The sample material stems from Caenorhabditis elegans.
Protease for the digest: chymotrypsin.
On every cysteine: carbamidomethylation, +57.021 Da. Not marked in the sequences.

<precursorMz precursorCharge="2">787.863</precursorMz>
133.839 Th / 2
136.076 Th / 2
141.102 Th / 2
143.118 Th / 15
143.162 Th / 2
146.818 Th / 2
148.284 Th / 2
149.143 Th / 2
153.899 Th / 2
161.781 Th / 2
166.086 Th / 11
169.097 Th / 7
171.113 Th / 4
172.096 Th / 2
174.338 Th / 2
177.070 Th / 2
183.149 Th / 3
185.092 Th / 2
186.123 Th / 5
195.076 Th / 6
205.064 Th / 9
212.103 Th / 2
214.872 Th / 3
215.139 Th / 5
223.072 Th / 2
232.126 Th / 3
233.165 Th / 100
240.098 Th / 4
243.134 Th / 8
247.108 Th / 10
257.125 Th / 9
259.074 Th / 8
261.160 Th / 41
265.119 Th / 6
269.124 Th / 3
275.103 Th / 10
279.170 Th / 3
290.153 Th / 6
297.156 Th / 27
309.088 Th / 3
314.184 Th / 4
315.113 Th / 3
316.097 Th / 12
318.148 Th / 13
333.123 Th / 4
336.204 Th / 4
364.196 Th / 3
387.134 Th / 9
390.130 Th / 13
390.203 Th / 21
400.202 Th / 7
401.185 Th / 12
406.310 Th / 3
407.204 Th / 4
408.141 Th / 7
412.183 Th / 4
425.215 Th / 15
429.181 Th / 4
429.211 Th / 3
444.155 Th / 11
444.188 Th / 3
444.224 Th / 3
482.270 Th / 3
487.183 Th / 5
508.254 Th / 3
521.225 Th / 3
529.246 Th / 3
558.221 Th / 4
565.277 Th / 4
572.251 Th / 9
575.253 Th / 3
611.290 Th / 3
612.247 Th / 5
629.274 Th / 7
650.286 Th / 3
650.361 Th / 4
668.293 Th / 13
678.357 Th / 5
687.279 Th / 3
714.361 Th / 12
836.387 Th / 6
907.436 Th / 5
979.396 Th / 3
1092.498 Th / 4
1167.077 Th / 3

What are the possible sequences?
FIEYDPAQQM(+15.99)GIF (99%)

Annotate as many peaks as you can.
136.076 (immonium Y); 166.086 (y1); 233.165 (a2); 261.160 (b2); 279.170 (y2); 297.156 (PAQ internal); 318.148 (M(+15.99)GI internal); 333.123 (QM(+15.99)G internal); 390.130 (EYD-H2O internal); 390.203 (b3); 408.141 (EYD internal); 412.183 (DPAQ internal); 425.215 (PAQQ internal); 521.225 (IEYD internal); 572.251 (PAQQM(+15.99) internal); 611.290 (y5); 629.274 (PAQQM(+15.99)G internal); 650.286 (b5-H2O); 668.293 (b5); 836.387 (b7); 907.436 (y8); 1092.498 (b9)

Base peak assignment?
Peak m/z 233.165 -> a2: the first 2 residues (FI), charge 1+, minus CO.

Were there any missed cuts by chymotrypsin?
Total missed: 2 (after F1 and Y4).

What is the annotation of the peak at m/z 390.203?
The peak at m/z 390.203 is assigned to b3, which represents the first 3 residues (FIE), charge 1+.

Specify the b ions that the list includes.
b2, b3, b5, b7 and b9.